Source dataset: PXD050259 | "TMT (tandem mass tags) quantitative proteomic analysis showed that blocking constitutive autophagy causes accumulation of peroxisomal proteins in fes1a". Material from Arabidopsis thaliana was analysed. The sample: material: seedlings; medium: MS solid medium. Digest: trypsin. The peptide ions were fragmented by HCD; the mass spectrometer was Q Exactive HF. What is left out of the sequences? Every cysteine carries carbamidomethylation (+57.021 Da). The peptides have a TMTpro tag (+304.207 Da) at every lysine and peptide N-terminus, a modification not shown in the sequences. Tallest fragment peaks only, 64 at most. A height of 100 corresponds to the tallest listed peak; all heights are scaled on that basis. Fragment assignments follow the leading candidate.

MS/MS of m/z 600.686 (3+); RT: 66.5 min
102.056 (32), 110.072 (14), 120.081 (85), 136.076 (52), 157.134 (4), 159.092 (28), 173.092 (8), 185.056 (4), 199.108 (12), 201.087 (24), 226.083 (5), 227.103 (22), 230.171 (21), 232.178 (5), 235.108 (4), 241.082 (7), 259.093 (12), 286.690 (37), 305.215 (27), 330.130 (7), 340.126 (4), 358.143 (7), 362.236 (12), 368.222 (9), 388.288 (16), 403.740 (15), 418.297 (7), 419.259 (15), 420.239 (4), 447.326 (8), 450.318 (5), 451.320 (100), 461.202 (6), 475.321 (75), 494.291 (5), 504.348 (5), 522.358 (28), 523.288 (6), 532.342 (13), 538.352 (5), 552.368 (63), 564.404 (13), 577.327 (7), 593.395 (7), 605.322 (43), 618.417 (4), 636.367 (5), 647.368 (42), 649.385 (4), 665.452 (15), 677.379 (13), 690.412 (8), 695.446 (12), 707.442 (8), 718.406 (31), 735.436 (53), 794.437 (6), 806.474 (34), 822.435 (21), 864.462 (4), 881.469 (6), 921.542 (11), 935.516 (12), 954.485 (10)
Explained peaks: {"y(1) +K": 451.320, "y(2) +T": 552.368, "y(3) +I": 665.452, "b(1) +G": 362.236, "b(2) +L": 475.321, "b(4) +PY": 735.436, "b(5) +A": 806.474, "b(6) +E": 935.516, "a(2)": 447.326, "a(4)": 707.442, "internal-AEE": 330.130, "internal-PYAE": 461.202, "E immonium": 102.056, "Y immonium": 136.076, "tag ion": 305.215}
Proposed peptides: {"GLPYAEEAITK": "firm, 99%"}
Mods: only the fixed ones
Chemical formula: C70[13C]14H136N14[15N]4O24
Theoretical neutral mass: 1799.0326 Da
Intensity explained: 42%
Cleavages seen: 8 of 10